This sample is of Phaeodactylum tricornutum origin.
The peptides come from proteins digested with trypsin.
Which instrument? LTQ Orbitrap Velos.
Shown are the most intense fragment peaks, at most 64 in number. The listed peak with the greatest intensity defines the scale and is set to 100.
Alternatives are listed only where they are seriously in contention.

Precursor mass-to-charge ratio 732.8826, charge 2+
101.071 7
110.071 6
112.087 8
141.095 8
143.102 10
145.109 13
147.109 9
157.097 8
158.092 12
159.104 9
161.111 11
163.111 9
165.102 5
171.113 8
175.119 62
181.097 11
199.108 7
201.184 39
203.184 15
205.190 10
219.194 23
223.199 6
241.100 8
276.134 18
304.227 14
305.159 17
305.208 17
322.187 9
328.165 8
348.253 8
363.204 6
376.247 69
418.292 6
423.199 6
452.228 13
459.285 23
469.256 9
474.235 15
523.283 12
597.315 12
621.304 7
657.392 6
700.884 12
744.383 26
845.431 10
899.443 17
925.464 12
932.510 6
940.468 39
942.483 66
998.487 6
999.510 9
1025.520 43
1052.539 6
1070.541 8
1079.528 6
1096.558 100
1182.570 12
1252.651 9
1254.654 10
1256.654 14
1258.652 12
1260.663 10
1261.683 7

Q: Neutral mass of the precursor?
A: Computed: 1463.751 Da. Method: (m/z − 1.00728) × 2.

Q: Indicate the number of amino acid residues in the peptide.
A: Peptide length = 9 residues.

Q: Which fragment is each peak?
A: y1 +R at 175.12; y2 +F at 322.19; y3 +F at 469.26; y4 +Q at 597.32; y5 +F at 744.38; y6 +T at 845.43; y7 +P at 942.48; b1 +(itraq8)-A at 376.25; b2 +M(ox) at 523.28; y1-NH3 at 158.09; y2-NH3 at 305.16; y3-NH3 at 452.23; y7-NH3 at 925.46; y8-CH4SO at 1025.52; b2-CH4SO at 459.29; b4-CH4SO at 657.39; b6-CH4SO at 932.51; a1 at 348.25; prec-CH4SO^2 at 700.88; int(PTFQ) at 474.24; int(PTFQF) at 621.30; Imm-Q at 101.07; Imm-R-NH3 at 112.09

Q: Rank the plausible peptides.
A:
1. (itraq8)-AM(ox)PTFQFFR: 99%

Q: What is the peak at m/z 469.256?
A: Identity of m/z 469.256: y3 - the last 3 residues (FFR), charge 1+.

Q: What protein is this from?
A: Thioredoxin (Trx-h1, B7G0C9), residues 73 to 81.

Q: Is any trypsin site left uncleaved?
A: Count: 0.

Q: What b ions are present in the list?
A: b1 and b2.